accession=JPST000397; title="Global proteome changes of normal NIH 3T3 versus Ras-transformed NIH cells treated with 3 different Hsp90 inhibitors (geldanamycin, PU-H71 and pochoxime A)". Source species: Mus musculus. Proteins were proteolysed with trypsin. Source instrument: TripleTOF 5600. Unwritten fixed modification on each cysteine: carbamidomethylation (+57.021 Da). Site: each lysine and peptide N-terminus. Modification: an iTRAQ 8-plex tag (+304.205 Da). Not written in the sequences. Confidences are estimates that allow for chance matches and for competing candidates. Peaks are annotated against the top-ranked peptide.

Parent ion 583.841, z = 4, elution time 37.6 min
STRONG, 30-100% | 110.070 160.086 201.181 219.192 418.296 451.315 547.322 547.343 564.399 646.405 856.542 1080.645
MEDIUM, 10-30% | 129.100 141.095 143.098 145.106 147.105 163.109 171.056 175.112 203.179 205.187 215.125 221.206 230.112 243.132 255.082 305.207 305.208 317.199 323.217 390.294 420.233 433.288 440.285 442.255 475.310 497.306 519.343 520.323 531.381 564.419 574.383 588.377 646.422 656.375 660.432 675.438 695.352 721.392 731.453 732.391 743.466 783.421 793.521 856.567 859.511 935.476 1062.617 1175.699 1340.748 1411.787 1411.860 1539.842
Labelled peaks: 451.315 y1; 564.399 y2; 793.521 y4; 418.296 b1; 547.343 b2; 646.405 b3; 743.466 b4; 856.542 b5; 497.306 b6^2; 1080.645 b7; 1340.748 b9; 1411.787 b10; 1539.842 b11; 675.438 y3-NH3; 1062.617 b7-H2O; 1175.699 b8-H2O; 390.294 a1; 519.343 a2; 230.112 QT internal; 695.352 PLHSLM(+15.99) internal; 110.070 imm H
Possible sequences: {"IEVPLHSLM(+15.99)AQTQLK": 0.99}
Mods: oxidation on M9
Formula: C90[13C]14H178N26[15N]2O29S
Theoretical neutral mass: 2331.3446 Da
Bond coverage: 12 of 14
From protein: Heat shock protein 105 kDa (Hsph1, Q61699)